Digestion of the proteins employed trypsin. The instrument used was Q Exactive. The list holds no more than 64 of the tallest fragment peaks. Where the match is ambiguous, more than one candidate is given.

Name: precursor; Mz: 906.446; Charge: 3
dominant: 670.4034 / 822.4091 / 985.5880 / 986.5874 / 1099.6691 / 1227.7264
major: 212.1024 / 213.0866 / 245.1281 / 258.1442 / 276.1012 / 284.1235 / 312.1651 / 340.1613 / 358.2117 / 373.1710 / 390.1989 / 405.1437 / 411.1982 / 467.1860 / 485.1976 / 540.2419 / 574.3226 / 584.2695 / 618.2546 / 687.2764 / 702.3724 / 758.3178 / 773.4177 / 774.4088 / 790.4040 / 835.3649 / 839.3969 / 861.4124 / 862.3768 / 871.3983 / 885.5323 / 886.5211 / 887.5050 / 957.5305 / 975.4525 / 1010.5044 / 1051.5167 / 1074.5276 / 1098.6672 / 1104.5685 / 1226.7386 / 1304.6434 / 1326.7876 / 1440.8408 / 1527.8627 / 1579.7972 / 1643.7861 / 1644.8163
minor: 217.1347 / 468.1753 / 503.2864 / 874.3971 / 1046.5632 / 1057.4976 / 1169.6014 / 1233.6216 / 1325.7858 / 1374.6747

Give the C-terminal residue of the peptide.
Lysine (K)

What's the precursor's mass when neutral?
2716.316 Da; that is (m/z − 1.00728) times 3.

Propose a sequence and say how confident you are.
NVM(+15.99)QEPFLVPGGGAAEM(+15.99)ALAQALNEK
ID confidence: near certain

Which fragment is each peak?
212.1024 = int(PGG) | 258.1442 = y2-H2O | 340.1613 = int(PGGGA) | 358.2117 = int(PFL) | 373.1710 = y3-NH3 | 390.1989 = y3 | 405.1437 = int(M(+15.99)QE) | 411.1982 = int(PGGGAA) | 503.2864 = y4 | 574.3226 = y5 | 618.2546 = b5 | 702.3724 = y6 | 773.4177 = y7 | 790.4040 = y17-CH4SO(2+) | 822.4091 = y17(2+) | 862.3768 = b7 | 957.5305 = y9 | 975.4525 = b8 | 1057.4976 = b9-NH3 | 1074.5276 = b9 | 1104.5685 = y10 | 1233.6216 = y11 | 1304.6434 = y12 | 1579.7972 = y17-CH4SO | 1643.7861 = y17
Looks chimeric with: DPASNVQITTIPWIVR/2 at m/z 905.50, with 213.0866 = b2 | 284.1235 = b3 | 485.1976 = b5 | 584.2695 = b6 | 670.4034 = y5 | 985.5880 = y8 | 1098.6672 = y9 | 1325.7858 = y11